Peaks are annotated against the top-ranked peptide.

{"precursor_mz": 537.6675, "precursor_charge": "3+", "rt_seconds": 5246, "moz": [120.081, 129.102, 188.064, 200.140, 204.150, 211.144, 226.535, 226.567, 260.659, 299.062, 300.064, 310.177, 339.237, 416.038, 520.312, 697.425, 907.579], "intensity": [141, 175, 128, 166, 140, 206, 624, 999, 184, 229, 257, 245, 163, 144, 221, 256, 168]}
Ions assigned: y2 at 310.177, y4 at 520.312, y4^2 at 260.659, b6 at 697.425, a2 at 200.140, internal PIK at 339.237
Proposed peptide: NLLKDLPIIAPIKY, very likely, 90%
Molecular formula: C78H131N17O19
Theoretical neutral mass: 1609.9807 Da
Error: -0.0 ppm
Share of listed intensity explained: 28%
Cleavages seen: 3 of 13
Protein: Adenine phosphoribosyltransferase (apt, A0A7V4KBV7)

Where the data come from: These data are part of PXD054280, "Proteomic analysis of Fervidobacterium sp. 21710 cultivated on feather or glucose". Proteins extracted by bead-beating, short SDS-PAGE migration, single band excised, cysteines alkylated, trypsin digestion; peptides analysed on Orbitrap Exploris 480 in data-dependent mode; spectral counting. Experimental condition: organism: Fervidobacterium sp; strain: DSM 21710; genome: CP126500. Protein cleavage by trypsin. Acquisition was done on Orbitrap Exploris 480.